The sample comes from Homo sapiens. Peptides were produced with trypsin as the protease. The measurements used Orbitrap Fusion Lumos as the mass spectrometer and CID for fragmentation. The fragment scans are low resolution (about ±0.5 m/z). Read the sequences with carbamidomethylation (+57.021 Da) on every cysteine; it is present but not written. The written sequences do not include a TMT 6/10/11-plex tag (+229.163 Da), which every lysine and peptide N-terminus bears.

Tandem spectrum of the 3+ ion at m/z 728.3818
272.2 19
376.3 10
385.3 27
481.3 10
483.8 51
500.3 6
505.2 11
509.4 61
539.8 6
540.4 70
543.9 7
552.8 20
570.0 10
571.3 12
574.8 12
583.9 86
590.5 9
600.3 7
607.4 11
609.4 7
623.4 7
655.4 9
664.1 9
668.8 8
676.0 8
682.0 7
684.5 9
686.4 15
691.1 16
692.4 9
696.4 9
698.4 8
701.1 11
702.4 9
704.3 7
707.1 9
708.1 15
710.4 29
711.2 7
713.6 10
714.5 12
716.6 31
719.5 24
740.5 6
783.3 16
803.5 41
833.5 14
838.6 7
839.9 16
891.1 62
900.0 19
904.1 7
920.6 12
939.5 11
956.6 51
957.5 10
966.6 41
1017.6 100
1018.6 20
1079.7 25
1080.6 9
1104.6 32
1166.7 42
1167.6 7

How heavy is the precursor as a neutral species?
2182.124 Da, calculated as (m/z − 1.00728) × 3.

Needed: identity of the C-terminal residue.
The residue is arginine (R).

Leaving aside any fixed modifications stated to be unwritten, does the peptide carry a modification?
Yes, the peptide has oxidation on M1.

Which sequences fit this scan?
M[Oxidation]TEPVYLSPSFDSVLPR
Probability correct: 99%
Alternatives: none found

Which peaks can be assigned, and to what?
y2 at 272.2 | y3 at 385.3 | b6²⁺ at 483.8 | y9-H2O²⁺ at 500.3 | y9²⁺ at 509.4 | b7²⁺ at 540.4 | y10-H2O²⁺ at 543.9 | y10²⁺ at 552.8 | y5 at 571.3 | b8-H2O²⁺ at 574.8 | b8²⁺ at 583.9 | y11-H2O²⁺ at 600.3 | b3 at 607.4 | y11²⁺ at 609.4 | b9-H2O²⁺ at 623.4 | b10²⁺ at 676.0 | y12-H2O²⁺ at 682.0 | y6 or b4-H2O at 686.4 | y12²⁺ at 691.1 | b4 at 704.3 | b5 at 803.5 | y7 at 833.5 | b14-H2O²⁺ at 891.1 | b14²⁺ at 900.0 | y16²⁺ at 904.1 | y8 at 920.6 | b15²⁺ at 956.6 | b6 at 966.6 | y9 at 1017.6 | y9+i at 1018.6 | b7 at 1079.7 | b7+i at 1080.6 | y10 at 1104.6 | b8 at 1166.7 | b8+i at 1167.6